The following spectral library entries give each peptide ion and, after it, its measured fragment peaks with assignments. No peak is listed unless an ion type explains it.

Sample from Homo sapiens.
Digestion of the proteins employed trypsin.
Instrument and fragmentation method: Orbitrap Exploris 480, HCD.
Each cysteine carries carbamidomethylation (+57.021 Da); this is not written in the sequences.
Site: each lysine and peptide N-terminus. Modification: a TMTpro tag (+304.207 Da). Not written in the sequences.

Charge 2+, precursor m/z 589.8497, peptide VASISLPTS
m/z:171.112, intensity:49, annotation:int(PT-CO)
m/z:173.128, intensity:3, annotation:int(SI-CO)
m/z:181.097, intensity:4, annotation:int(PT-H2O)
m/z:183.112, intensity:4, annotation:int(SI-H2O)
m/z:183.149, intensity:8, annotation:int(LP-CO)
m/z:189.087, intensity:7, annotation:y2-H2O
m/z:199.107, intensity:64, annotation:int(PT)
m/z:201.123, intensity:2, annotation:int(SI)
m/z:207.097, intensity:31, annotation:y2
m/z:211.144, intensity:6, annotation:int(LP)
m/z:286.139, intensity:15, annotation:y3-H2O
m/z:304.150, intensity:77, annotation:y3
m/z:305.214, intensity:10, annotation:intact tag
m/z:376.287, intensity:13, annotation:a1
m/z:404.282, intensity:45, annotation:b1
m/z:417.234, intensity:2, annotation:y4
m/z:475.319, intensity:35, annotation:b2
m/z:534.356, intensity:5, annotation:a3
m/z:544.340, intensity:15, annotation:b3-H2O
m/z:562.351, intensity:71, annotation:b3
m/z:647.440, intensity:12, annotation:a4
m/z:657.424, intensity:13, annotation:b4-H2O
m/z:675.435, intensity:42, annotation:b4
m/z:734.471, intensity:9, annotation:a5
m/z:744.456, intensity:86, annotation:b5-H2O
m/z:762.466, intensity:100, annotation:b5
m/z:847.555, intensity:10, annotation:a6
m/z:857.539, intensity:24, annotation:b6-H2O
m/z:875.549, intensity:13, annotation:b6
ID confidence: secure